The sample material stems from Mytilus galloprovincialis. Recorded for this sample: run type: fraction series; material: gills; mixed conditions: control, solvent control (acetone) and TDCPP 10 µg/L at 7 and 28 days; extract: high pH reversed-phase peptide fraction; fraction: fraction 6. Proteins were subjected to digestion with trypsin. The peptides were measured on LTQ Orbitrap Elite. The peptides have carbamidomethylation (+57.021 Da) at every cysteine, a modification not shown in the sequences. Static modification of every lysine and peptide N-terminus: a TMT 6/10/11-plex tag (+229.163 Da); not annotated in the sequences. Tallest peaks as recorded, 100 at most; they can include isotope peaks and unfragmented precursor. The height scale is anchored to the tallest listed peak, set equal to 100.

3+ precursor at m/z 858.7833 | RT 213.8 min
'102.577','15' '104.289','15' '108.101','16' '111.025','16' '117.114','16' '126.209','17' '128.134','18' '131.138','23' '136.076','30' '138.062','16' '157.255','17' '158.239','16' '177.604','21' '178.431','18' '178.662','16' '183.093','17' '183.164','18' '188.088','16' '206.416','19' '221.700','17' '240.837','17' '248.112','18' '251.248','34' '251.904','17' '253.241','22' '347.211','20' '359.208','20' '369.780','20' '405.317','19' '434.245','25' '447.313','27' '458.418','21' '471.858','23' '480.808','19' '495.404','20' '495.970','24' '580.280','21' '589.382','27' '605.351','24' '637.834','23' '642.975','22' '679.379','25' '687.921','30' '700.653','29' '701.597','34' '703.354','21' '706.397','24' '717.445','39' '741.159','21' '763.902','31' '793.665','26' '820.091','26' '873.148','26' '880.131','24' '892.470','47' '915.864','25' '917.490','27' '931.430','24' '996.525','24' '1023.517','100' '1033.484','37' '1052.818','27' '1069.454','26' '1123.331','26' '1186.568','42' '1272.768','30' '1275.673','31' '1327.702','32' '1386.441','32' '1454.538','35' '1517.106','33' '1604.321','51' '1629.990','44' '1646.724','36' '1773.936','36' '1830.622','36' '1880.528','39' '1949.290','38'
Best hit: LFDTWMYQESDLVQAAAK
Conf.: very likely, 90%
Mods: only the fixed ones
Molecular formula: C112[13C]8H182N24[15N]2O34S
Theoretical neutral mass: 2573.3242 Da
Precursor mass error: +1.5 ppm
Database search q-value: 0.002
Species: Mytilus galloprovincialis
Measured neutral mass: 2573.328 Da
Fragment ions: tag reporter = 128.134 | tag reporter = 131.138 | immonium Y = 136.076 | y2 = 447.313 | y4 = 589.382 | b3 = 605.351 | b4 = 706.397 | y5 = 717.445 | b5 = 892.470 | b6 = 1023.517 | b7 = 1186.568